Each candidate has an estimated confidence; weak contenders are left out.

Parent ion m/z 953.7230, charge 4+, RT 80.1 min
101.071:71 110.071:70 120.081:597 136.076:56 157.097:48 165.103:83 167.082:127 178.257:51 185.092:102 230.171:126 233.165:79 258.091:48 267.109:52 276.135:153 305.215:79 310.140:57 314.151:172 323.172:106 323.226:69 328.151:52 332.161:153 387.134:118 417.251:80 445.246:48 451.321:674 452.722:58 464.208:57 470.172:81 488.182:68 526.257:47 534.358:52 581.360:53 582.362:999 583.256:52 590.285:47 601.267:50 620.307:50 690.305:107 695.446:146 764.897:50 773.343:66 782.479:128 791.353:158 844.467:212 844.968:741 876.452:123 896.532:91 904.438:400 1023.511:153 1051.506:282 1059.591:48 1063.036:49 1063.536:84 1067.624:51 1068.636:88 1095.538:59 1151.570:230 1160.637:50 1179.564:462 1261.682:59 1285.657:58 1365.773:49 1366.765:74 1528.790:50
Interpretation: FRC(+57.02)PETLFQPSFIGM(+15.99)ESAGIHETTYNSIMK(+304.21)
ID confidence: 80%
Runners-up: FRC(+57.02)PETLFQPSFIGMESAGIH(+15.99)ETTYNSIMK(+304.21) (15%)
Positional isomers that this scan does not fully resolve.
Precursor neutral mass: 3810.863 Da
Ions assigned, assuming the first: imm(Q) 101.071, imm(H) 110.071, imm(F) 120.081, imm(Y) 136.076, int PS-CO 157.097, int PS-H2O 167.082, int PS 185.092, int C(+57.02)P 258.091, int HE 267.109, int FQ 276.135, intact tag 305.215, int PET-H2O 310.140, int PSF-H2O 314.151, int PET 328.151, int PSF 332.161, int C(+57.02)PE 387.134, int PSFI 445.246, y(1) 451.321, b(7)++ 452.722, b(3) 464.208, int C(+57.02)PET 488.182, b(8)++ 526.257, y(2) 582.362, b(9)++ 590.285, b(5) 690.305, y(3) 695.446, b(6)-H2O 773.343, y(4) 782.479, b(6) 791.353, y(13)-NH3++ 876.452, b(7) 904.438, a(8) 1023.511, b(8) 1051.506, y(6) 1059.591, y(18)++ 1151.570, y(7) 1160.637, b(9) 1179.564, y(8) 1261.682

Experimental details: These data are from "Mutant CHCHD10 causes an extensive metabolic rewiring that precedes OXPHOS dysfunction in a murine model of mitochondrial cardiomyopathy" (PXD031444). The sample originates from Mus musculus. The sample: material: heart. The enzyme used for digestion was trypsin. Instrument used: Orbitrap Fusion Lumos. Fragmentation used: HCD.